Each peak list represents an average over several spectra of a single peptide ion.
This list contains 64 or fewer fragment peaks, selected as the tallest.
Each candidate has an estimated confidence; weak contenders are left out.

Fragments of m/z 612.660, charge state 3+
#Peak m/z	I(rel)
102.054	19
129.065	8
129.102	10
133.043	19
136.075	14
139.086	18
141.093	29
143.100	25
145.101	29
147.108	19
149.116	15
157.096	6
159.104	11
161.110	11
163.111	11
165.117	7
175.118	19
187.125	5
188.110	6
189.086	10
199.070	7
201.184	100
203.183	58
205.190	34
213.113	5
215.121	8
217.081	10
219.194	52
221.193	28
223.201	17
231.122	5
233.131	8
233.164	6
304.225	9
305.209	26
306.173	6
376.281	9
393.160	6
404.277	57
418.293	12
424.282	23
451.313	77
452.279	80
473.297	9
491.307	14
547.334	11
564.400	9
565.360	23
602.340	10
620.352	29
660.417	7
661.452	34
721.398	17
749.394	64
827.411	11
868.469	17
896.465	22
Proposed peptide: (+304.21)-VSEEFISEC(+57.02)K(+304.21)
How sure: almost certain, 99%
PTMs: an iTRAQ 8-plex tag on the N-terminus, carbamidomethylation on C9 and an iTRAQ 8-plex tag on K10 | Elemental formula: C66[13C]14H130N18[15N]2O26S | Matched intensity: 33%
Labelled peaks: y1 at 451.313, y2^2 at 306.173, y4 at 827.411, b1 at 404.277, b2 at 491.307, b3 at 620.352, b4 at 749.394, b5 at 896.465, b2-H2O at 473.297, b3-H2O at 602.340, a1 at 376.281, a4 at 721.398, a5 at 868.469, imm(E) at 102.054, imm(C(cam)) at 133.043, intact tag at 305.209

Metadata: Sample organism: Arabidopsis thaliana. Fragmented by HCD.